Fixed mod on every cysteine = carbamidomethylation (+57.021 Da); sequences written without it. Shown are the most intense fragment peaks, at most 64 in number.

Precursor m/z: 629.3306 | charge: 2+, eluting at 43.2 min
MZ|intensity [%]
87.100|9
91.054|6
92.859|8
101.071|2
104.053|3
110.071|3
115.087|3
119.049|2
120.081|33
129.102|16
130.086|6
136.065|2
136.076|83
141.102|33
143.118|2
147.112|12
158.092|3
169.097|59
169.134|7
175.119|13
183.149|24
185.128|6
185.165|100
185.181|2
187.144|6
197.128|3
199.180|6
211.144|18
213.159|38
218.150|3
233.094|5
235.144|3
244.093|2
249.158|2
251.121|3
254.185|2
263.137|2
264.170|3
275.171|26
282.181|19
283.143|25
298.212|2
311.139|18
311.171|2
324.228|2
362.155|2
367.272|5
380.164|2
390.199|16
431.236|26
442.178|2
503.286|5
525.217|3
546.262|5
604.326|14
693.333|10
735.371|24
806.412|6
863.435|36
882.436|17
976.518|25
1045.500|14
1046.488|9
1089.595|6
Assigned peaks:
mz,ion
147.11,y1
218.15,y2
275.17,y3
390.20,y4
503.29,y5
604.33,y6
735.37,y7
882.44,y8
1045.50,y9
213.16,b2
129.10,y1-18
130.09,y1-17
185.17,a2
233.09,internal MT
235.14,internal VY-28
244.09,internal DGA
263.14,internal VY
283.14,internal YF-28
311.14,internal YF
362.16,internal FMT-18
380.16,internal FMT
442.18,internal YFM
104.05,immonium M
120.08,immonium F
136.08,immonium Y
Possible peptides:
1. LVYFMTIDGAK (firm)
Elemental formula: C59H92N12O16S
Calculated monoisotopic mass: 1256.6475 Da
Mass error: -0.7 ppm
Bond coverage: 9 of 10
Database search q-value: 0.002
Protein: 3-hydroxyacyl-[acyl-carrier-protein] dehydratase FabZ (fabZ, A0A9W6GVT0)
Residues: 95-105
Observed mass: 1256.647 Da
Residues whose order the peaks leave open: L1-V2

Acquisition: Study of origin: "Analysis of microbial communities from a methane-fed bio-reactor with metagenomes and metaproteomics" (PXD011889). Protein cleavage by trypsin. Acquisition: HCD on Q Exactive Plus.